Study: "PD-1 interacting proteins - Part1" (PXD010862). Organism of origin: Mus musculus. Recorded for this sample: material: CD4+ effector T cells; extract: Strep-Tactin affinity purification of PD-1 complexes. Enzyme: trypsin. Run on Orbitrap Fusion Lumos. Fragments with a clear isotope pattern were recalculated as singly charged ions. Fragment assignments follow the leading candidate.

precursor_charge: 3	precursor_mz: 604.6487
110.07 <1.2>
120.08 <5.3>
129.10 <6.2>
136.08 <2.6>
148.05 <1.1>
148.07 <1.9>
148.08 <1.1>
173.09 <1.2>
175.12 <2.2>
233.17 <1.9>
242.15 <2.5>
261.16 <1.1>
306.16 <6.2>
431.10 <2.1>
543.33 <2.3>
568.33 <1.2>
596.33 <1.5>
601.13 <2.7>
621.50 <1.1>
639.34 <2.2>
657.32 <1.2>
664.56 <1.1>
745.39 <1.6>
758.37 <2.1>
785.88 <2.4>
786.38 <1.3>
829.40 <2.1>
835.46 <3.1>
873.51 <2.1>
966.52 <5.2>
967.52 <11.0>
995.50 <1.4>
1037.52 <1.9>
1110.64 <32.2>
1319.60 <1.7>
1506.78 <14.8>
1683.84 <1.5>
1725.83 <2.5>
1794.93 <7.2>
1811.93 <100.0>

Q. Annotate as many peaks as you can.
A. {"110.07": "imm(H)", "175.12": "y1", "306.16": "y2", "657.32": "y5", "745.39": "b13-NH3²⁺", "758.37": "y6", "785.88": "y13²⁺", "829.40": "y7", "966.52": "b8-NH3", "1506.78": "b13", "1683.84": "y14", "1811.93": "p"}

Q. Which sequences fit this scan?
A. KLQEEELLATHVDMR (confidence 0.99)